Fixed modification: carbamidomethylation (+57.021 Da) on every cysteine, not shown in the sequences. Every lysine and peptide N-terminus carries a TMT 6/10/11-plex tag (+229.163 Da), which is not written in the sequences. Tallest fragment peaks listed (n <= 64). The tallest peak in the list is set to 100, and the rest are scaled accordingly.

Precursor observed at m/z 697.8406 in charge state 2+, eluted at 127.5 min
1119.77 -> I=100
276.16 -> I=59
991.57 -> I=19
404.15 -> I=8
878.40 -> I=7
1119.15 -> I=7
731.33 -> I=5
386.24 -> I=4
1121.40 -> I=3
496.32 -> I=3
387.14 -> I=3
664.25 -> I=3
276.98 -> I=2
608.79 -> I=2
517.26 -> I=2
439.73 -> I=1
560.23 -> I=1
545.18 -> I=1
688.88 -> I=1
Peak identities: {"y2": 276.16, "y3": 404.15, "y5": 664.25, "b3": 545.18, "b4": 731.33, "b5": 878.40, "b6": 991.57, "b7": 1119.77, "y3-18": 386.24}
Proposed sequence: NNSWFIQPC, near certain, 99%
Mods: only the fixed ones; Calculated mass: 1393.6652 Da; Matched intensity: 89%; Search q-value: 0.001; Protein match: ADP-ribosylation factor 1 (PAPYR_8108, A0ABQ8UBF6); Position in protein: 193-201; Organism: Paratrimastix pyriformis; Termini: one end was not made by the enzyme; Order not fixed by the main ion series: N1-S3, P8-C9

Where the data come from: The sample is from Paratrimastix pyriformis. Sample details: material: cells; tmt channels: differential centrifugation subcellular fractions (LOPIT). The peptides come from proteins digested with trypsin. Run on Orbitrap Fusion, fragmented with CID. MS2 resolution: low (0.5 m/z tolerance).